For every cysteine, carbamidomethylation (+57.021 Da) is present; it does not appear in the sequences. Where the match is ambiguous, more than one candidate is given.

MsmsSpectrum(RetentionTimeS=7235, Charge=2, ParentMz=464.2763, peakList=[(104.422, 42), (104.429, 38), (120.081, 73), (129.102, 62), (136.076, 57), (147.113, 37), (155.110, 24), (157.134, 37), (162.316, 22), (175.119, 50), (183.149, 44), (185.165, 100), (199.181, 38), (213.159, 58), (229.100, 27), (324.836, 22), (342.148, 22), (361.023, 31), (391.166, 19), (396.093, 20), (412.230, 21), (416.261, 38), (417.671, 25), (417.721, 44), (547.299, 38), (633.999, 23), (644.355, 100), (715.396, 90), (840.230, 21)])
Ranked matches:
1. VLAPMLAGR (confidence 99%)
Calculated mass: 926.5372 Da
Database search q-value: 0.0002
Protein match: Ribosomal protein L11 methyltransferase (prmA, Q7WF92)
Residues: 252-260
Residues whose order the peaks leave open: V1-L2, L6-G8
Fragment assignments:
| m/z | ion |
|---|---|
| 175.119 | y1 |
| 416.261 | y4 |
| 547.299 | y5 |
| 644.355 | y6 |
| 715.396 | y7 |
| 213.159 | b2 |
| 185.165 | a2 |

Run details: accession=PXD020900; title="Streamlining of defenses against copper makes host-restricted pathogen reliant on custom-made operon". This one is from Bordetella bronchiseptica. French press lysis; ultracentrifugation into soluble and insoluble fractions; short SDS-PAGE stacking, one gel slice per sample, in-gel trypsin digestion; nanoLC C18 500 mm, 170 min gradient; Q Exactive HCD top-15 DDA. Sample conditions: material: cells; medium: Stainer-Scholte medium. The protease here was trypsin. What were the spectra measured on? Q Exactive.